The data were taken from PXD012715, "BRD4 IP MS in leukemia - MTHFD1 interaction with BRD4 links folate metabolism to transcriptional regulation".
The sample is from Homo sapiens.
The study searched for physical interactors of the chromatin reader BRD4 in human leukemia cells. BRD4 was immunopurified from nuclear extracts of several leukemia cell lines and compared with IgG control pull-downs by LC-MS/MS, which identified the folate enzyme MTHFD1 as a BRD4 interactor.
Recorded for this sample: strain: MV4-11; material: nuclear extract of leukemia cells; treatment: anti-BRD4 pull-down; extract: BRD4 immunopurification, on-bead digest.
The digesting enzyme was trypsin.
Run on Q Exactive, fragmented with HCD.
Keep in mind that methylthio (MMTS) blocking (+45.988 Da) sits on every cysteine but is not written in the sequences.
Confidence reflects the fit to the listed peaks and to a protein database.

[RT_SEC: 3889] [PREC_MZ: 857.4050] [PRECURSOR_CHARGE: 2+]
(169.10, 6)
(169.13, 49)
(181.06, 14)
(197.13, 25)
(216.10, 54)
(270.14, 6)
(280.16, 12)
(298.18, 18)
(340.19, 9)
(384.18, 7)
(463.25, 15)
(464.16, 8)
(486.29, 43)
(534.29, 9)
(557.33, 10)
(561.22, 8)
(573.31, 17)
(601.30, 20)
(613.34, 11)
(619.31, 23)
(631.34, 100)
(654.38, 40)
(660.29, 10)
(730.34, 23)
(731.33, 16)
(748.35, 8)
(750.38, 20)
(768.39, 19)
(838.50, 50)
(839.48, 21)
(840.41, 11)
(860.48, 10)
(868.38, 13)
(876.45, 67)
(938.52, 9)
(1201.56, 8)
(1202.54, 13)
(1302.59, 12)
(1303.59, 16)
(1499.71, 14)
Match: SQPVTCNVAHPATNTK
Estimated probability: 0.99
Other contenders: none found
Precursor mass error: -1.2 ppm; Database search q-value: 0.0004; Order not fixed by the main ion series: S1-Q2, P3-V4, C6-N7, V8-A9, T13-K16
Peak identities:
631.34: y(6)
216.10: b(2)
750.38: y(7)-H2O
768.39: y(7)
298.18: int(PVT)
1303.59: y(12) 13C
463.25: y(4)
280.16: int(PVT-H2O)
1302.59: y(12)
613.34: y(6)-H2O
660.29: int(PVTCNV)
938.52: y(9)
534.29: y(5)
561.22: int(PVTCN)
1201.56: y(11)
464.16: int(VTCN)
270.14: int(PAT)